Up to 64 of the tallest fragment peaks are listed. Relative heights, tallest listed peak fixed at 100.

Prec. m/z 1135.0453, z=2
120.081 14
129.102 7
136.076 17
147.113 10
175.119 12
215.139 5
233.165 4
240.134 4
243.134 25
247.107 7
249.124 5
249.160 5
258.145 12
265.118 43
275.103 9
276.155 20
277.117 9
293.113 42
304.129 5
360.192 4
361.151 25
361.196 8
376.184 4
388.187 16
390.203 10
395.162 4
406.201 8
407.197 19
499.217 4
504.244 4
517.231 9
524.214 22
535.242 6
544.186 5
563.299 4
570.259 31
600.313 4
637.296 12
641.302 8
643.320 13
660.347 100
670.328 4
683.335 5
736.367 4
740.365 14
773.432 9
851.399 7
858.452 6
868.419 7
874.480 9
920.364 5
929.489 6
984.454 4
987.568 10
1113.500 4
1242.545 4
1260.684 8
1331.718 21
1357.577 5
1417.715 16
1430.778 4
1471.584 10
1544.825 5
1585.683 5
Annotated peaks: 175.12 is y1, 563.30 is y4, 660.35 is y5, 773.43 is y6, 874.48 is y7, 987.57 is y8, 1260.68 is y10, 1331.72 is y11, 1430.78 is y12, 1544.83 is y13, 643.32 is y5-NH3, 544.19 is b5-H2O, 920.36 is b8-H2O, 136.08 is imm. Y
Peptide: ESTEDYNVAC(+57.02)ILTLPPYQR [confident]
Formula: C99H153N25O34S
Precursor error: +1.2 ppm
Explained intensity: 30%
Cleavages seen: 10 of 18

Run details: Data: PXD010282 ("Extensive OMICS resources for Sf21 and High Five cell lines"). Organisms in this study: Spodoptera frugiperda and Trichoplusia ni. Recorded for this sample: strain: Sf21; material: cells; extract: tryptic peptides, high pH reversed-phase prefractionated; method: MaxQuant Andromeda peak list, HCD FTMS. Digestion protease: trypsin. Note that fragments of known charge are reported as if singly charged.